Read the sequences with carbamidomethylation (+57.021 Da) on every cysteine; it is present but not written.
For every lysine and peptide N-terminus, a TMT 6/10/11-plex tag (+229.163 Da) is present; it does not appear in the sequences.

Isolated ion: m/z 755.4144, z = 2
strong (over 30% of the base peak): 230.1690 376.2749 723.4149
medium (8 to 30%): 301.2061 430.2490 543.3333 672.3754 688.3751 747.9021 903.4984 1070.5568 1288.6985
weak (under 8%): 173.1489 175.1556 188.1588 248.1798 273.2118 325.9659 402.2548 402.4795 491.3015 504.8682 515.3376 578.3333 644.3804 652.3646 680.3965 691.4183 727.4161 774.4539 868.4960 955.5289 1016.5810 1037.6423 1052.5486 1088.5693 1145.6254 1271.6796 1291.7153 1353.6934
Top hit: AELEM(ox)LSDK
ID confidence: firm, 99%
Modifications: oxidation on M5
Precursor mass error: -1.3 ppm
Share of listed intensity explained: 79%
From protein: Utrophin (Utrn, E9Q6R7)
Residues: 2142-2150
Measured neutral mass: 1508.814 Da
Residues the ladder does not order: none
Identified fragments: 230.1690 tag ion, 273.2118 a1, 301.2061 b1, 376.2749 y1, 402.2548 a2, 430.2490 b2, 491.3015 y2, 515.3376 a3, 543.3333 b3, 578.3333 y3, 644.3804 a4, 672.3754 b4, 691.4183 y4, 723.4149 parent-CH4SO++, 774.4539 y5-CH4SO, 868.4960 b6-CH4SO, 903.4984 y6-CH4SO, 955.5289 b7-CH4SO, 1016.5810 y7-CH4SO, 1070.5568 b8-CH4SO, 1145.6254 y8-CH4SO

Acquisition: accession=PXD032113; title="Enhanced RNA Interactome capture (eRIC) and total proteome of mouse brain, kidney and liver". This sample is of Mus musculus origin. Recorded for this sample: strain: C57BL/6J; genotype: wild type. The digest was prepared with trypsin. These spectra were measured on Orbitrap Fusion Lumos.